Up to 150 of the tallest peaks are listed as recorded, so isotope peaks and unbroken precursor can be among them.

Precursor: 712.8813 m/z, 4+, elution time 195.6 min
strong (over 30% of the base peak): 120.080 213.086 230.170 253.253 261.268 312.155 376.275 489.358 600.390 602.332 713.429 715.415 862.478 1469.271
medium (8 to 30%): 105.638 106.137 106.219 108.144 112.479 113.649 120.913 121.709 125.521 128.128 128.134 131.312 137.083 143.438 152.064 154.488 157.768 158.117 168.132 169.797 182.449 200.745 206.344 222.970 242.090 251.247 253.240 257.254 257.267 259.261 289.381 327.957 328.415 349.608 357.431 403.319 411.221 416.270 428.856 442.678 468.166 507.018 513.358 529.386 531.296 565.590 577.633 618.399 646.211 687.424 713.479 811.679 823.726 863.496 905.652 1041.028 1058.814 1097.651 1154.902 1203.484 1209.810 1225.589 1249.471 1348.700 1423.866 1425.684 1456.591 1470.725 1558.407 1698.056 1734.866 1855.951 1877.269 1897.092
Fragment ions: 376.275 -> y1+ | 489.358 -> y2+ | 618.399 -> y3+ | 531.296 -> b3+ | 602.332 -> b4+ | 715.415 -> b5+ | 862.478 -> b6+ | 600.390 -> y3-H2O+ | 416.270 -> a2+ | 687.424 -> a5+ | 312.155 -> internal PDV | 411.221 -> internal PDVV | 120.080 -> imm. F | 230.170 -> intact tag | 128.128 -> reporter | 128.134 -> reporter
Possible identities:
#1 [+229.1629]-DVSALFPDVVNC[+57.0215]IQTDNLELK[+229.1629] (fairly high)
Theoretical neutral mass: 2847.5094 Da
Intensity explained: 29%
Bond coverage: 7 of 20
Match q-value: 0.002
Source protein: AP-1 complex subunit beta-1 (MGAL_10B027472, A0A8B6DB68)
Location: 46-66
Taxon: Mytilus galloprovincialis
Measured neutral mass: 2847.496 Da

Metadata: Sampled organism(s): Mytilus galloprovincialis. Experimental condition: material: oocytes; multiplexed conditions: seawater control, DMSO 1.5 M, ethylene glycol 1.5 M, each cryoprotectant with flash freezing or monitored slow freezing; fraction: 5. Cleaved with trypsin. Instrument for these spectra: LTQ Orbitrap Elite.